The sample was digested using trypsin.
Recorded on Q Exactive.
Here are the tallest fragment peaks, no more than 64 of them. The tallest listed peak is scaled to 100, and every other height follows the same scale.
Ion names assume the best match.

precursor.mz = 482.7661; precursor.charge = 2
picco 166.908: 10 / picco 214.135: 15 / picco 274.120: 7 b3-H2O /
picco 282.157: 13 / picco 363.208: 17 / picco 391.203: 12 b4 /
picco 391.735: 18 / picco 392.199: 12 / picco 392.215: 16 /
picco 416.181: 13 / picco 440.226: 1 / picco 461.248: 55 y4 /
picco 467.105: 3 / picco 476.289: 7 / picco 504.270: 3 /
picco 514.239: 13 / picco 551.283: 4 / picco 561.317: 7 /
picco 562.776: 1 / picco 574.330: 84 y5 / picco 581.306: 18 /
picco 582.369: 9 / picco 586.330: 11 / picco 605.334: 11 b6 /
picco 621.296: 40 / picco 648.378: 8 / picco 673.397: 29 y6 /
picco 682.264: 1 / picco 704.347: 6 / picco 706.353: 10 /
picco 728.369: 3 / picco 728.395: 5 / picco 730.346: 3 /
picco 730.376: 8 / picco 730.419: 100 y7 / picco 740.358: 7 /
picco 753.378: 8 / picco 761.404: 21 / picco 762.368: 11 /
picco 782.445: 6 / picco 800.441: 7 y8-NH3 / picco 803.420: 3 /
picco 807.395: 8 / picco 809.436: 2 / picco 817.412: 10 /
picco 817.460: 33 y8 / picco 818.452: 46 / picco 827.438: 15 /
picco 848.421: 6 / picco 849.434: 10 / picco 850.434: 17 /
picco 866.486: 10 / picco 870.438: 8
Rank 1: FSGVITQGR 0.99
Mods: none
Chemical formula: C42H69N13O13
Mass error: +4.0 ppm
Matched intensity: 42%
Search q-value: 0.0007
Precursor neutral mass: 963.518 Da